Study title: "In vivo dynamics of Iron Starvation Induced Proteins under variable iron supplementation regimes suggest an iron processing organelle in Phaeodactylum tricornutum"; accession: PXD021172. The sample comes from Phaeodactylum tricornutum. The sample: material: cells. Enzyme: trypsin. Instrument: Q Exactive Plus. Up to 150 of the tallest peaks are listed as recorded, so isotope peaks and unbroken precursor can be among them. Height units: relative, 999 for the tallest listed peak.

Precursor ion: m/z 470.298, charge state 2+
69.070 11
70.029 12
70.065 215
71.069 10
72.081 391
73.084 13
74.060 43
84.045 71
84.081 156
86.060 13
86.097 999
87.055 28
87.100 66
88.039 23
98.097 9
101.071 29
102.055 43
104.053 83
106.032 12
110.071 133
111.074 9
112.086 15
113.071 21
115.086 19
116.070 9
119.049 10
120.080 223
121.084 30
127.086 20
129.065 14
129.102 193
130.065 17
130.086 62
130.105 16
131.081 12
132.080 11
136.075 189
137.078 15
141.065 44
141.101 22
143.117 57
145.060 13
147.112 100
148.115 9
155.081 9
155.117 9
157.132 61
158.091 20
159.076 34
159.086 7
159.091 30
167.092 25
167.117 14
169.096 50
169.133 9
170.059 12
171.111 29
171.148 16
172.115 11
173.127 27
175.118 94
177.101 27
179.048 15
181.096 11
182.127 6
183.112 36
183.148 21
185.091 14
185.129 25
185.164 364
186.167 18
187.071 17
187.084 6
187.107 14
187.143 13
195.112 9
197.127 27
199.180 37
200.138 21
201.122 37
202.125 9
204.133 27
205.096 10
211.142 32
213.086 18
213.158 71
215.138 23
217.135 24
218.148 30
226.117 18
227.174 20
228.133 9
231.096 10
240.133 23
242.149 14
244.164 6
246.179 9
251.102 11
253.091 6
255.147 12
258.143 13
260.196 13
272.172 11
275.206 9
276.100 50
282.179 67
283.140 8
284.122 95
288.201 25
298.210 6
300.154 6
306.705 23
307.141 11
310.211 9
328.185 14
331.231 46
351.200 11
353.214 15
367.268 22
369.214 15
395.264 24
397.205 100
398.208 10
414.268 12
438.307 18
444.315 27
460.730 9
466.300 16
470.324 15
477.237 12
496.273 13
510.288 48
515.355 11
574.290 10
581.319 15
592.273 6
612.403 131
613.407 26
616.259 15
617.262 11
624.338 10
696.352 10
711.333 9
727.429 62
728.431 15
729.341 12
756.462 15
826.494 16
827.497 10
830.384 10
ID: LVDPALIAK
Chance of being right: 99%
Chemical formula: C44H78N10O12; Monoisotopic mass: 938.5801 Da; Intensity explained: 61%; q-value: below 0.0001; Neutral mass: 938.581 Da; Order taken from the database: none
Identified fragments: P immonium = 70.065; P immonium isotope = 71.069; V immonium = 72.081; V immonium isotope = 73.084; K-NH3 immonium = 84.081; L/I immonium = 86.097; L/I immonium isotope = 87.100; D immonium = 88.039; y1-H2O = 129.102; y1-NH3 = 130.086; y1-H2O isotope = 130.105; internal PA-CO = 141.101; y1 = 147.112; y1 isotope = 148.115; internal AL-CO = 157.132; internal PA = 169.096; internal DP-CO = 185.091; internal AL = 185.129; a2 = 185.164; a2 isotope = 186.167; internal LI-CO = 199.180; y2-H2O = 200.138; y2-NH3 = 201.122; y2-NH3 isotope = 202.125; internal DP = 213.086; b2 = 213.158; y2 = 218.148; internal LI = 227.174; internal PAL = 282.179; internal DPA = 284.122; internal ALI = 298.210; y6(2+) = 306.705; b3 = 328.185; y3 = 331.231; internal PALI = 395.264; internal DPAL = 397.205; internal DPAL isotope = 398.208; y4 = 444.315; internal PALIA = 466.300; b5 = 496.273; y5 = 515.355; y6 = 612.403; y6 isotope = 613.407; y7 = 727.429; y7 isotope = 728.431; y8 = 826.494; y8 isotope = 827.497